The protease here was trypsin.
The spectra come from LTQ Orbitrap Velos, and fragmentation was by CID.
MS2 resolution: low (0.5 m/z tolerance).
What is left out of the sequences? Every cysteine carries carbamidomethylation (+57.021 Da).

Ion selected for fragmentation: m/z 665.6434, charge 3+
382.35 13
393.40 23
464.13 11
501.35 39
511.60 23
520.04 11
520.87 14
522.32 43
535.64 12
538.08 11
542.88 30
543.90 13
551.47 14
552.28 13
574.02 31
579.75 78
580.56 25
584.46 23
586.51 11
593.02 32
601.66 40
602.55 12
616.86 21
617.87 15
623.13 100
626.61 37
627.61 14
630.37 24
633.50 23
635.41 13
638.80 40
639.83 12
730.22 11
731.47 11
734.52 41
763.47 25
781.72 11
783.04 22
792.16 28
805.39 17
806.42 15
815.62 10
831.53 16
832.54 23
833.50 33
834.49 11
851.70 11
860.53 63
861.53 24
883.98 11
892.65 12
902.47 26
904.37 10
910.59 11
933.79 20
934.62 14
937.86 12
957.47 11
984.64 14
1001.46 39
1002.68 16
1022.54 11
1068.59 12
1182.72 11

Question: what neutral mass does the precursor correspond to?
By the relation M = (m/z − 1.00728) × 3, M is 1993.908 Da.

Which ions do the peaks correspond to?
* 393.40 = y3
* 511.60 = y8(2+)
* 522.32 = y4
* 574.02 = y14(3+)
* 616.86 = b10(2+)
* 623.13 = y15(3+)
* 626.61 = y10(2+)
* 734.52 = y12(2+)
* 763.47 = y6
* 792.16 = y13(2+)
* 860.53 = y14(2+)
* 892.65 = y7

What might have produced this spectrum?
  KM[Oxidation]HDTDTEEEIKEAFR	0.99

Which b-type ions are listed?
b10.

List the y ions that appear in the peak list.
y3, y4, y6, y7, y8, y10, y12, y13, y14 and y15.